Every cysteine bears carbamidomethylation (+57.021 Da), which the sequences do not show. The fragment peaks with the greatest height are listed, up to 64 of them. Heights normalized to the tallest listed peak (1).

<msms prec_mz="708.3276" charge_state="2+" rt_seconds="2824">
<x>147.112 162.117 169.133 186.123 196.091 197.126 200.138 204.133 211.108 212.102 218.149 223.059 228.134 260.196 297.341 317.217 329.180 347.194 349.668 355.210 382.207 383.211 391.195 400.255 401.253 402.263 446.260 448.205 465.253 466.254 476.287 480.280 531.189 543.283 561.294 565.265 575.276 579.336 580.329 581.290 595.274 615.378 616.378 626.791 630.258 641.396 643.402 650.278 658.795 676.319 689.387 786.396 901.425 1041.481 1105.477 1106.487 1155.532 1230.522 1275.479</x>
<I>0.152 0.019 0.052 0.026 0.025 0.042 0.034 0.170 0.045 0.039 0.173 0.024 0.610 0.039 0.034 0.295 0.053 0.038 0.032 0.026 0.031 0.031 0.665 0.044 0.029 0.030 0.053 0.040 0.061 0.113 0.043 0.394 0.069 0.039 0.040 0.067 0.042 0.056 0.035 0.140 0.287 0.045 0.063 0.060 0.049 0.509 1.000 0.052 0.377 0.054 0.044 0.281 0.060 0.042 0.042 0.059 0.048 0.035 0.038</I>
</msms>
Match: VPNGM[Oxidation]DPDQVEAK
Match confidence: 99%
PTMs: oxidation on M5
Elemental formula: C58H94N16O23S
Calculated monoisotopic mass: 1414.6398 Da
Precursor mass error: +0.6 ppm
Matched intensity: 23%
Bonds covered: 9 of 12
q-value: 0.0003
Residues the ladder does not order: G4-M5, P7-Q9
Assigned peaks: {"658.80": "y_12²⁺", "786.40": "y_7", "218.15": "y_2", "147.11": "y_1", "531.19": "int PNGM[Oxidation]D", "626.79": "y_12-CH4SO²⁺", "901.43": "y_8", "329.18": "y_3-H2O", "446.26": "y_4", "169.13": "a_2", "650.28": "y_12-NH3²⁺", "630.26": "b_6", "1041.48": "y_10-CH4SO", "1105.48": "y_10", "197.13": "b_2", "347.19": "y_3", "200.14": "y_2-H2O"}

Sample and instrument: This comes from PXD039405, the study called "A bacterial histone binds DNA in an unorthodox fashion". Recorded for this sample: organism: Bdellovibrio bacteriovorus; material: cells; extract: whole cell extract; method: Q Exactive, HCD, 120 min gradient. For digestion, trypsin was used. The fragments were produced by HCD.